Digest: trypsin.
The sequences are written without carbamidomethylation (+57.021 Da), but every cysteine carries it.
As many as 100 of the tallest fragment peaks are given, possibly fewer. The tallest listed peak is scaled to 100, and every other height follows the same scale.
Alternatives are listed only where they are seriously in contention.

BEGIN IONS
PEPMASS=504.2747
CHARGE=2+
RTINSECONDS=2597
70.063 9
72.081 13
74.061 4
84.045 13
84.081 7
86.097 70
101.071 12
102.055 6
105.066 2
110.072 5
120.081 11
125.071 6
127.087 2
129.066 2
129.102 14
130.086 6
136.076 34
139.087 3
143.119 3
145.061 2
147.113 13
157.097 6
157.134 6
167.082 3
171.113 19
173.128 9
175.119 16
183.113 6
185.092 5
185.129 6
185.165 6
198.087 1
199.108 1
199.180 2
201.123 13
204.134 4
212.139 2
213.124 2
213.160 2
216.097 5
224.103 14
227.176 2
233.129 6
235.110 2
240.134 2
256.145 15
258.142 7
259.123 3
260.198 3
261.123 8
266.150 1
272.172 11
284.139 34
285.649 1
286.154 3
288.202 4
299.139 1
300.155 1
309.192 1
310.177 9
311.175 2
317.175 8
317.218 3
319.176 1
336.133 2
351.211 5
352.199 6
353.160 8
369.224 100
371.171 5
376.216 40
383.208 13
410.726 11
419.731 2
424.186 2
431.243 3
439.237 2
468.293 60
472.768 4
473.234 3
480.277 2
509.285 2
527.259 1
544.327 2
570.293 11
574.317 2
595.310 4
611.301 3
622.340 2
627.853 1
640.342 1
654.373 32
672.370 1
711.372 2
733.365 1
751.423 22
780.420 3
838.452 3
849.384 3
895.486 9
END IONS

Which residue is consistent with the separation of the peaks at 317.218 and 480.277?
For a gap of 163.059, the match is tyrosine (Y), with residue mass 163.063.

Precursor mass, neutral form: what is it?
1006.535 Da [(m/z − 1.00728) × 2].

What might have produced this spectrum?
- EVALDYIGK [strong]
- IADYEVLGK [very weak]
Another sequence also explains some of the peaks.

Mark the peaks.
L/I immonium (86.097), Y immonium (136.076), y1-H2O (129.102), y1 (147.113), V immonium (72.081), E-H2O immonium (84.045), a2 (201.123), K-NH3 immonium (84.081), y1-NH3 (130.086), a1 (102.055), y2 (204.134), y5 (595.310), y8-NH3++ (431.243), y3 (317.218), y4 (480.277), b3 (300.155)
Another precursor seems to contribute: LGSPWVPPR, 2+, precursor 504.78. Ions: b2 (171.113), y1 (175.119), b3 (258.142), y2 (272.172), y3 (369.224), y4 (468.293), b6 (640.342), y5 (654.373), y6 (751.423), y7 (838.452)